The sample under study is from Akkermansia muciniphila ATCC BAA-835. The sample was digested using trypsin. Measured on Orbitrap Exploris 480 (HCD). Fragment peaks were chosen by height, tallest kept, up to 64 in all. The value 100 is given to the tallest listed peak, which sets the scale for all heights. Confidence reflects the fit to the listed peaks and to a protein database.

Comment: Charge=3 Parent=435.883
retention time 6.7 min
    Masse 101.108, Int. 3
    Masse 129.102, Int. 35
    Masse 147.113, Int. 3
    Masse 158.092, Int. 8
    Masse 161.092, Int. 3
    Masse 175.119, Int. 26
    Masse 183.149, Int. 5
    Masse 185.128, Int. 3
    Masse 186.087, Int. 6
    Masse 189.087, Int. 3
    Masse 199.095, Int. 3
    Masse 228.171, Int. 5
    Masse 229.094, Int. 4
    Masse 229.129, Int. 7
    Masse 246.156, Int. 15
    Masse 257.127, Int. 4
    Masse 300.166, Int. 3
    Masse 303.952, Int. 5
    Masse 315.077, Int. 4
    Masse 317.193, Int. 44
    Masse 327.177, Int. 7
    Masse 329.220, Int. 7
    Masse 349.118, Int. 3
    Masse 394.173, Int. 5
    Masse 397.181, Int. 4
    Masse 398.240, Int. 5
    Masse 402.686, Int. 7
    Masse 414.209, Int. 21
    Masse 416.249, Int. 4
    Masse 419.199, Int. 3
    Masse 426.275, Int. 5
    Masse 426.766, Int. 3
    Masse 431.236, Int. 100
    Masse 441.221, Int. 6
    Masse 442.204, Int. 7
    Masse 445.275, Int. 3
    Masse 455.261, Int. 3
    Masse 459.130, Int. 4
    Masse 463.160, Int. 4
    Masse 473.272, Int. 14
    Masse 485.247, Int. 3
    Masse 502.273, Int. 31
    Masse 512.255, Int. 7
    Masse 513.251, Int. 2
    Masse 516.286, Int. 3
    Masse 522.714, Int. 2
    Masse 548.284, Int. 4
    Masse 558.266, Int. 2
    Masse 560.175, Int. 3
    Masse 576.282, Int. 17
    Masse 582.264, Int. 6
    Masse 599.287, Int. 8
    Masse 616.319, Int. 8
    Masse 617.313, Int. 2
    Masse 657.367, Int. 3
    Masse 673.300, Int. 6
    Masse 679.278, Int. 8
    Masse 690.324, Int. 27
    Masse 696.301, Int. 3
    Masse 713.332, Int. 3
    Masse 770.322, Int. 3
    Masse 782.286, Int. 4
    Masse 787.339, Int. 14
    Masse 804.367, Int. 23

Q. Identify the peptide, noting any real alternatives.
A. KVTSGCNNANAAR
ID confidence: 0.99

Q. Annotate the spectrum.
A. a1 (101.108); y1-NH3 (158.092); internal-TS-CO (161.092); y1 (175.119); internal-NA (186.087); internal-TS (189.087); b2 (228.171); internal-NN (229.094); y2-NH3 (229.129); y2 (246.156); internal-ANA (257.127); y3-NH3 (300.166); y3 (317.193); b3 (329.220); internal-TSGC (349.118); b8-NH3++ (394.173); b4-H2O (398.240); b8++ (402.686); y4-NH3 (414.209); b4 (416.249); y4 (431.236); a5 (445.275); b5-H2O (455.261); b5 (473.272); y5-NH3 (485.247); y5 (502.273); a6 (548.284); b6-H2O (558.266); b6 (576.282); y6-NH3 (599.287); y6 (616.319); b7-NH3 (673.300); b7 (690.324); y7-NH3 (713.332); b8-NH3 (787.339); b8 (804.367)

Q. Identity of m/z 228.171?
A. m/z 228.171 is assigned as b2, that is, the first 2 residues (KV), charge 1+.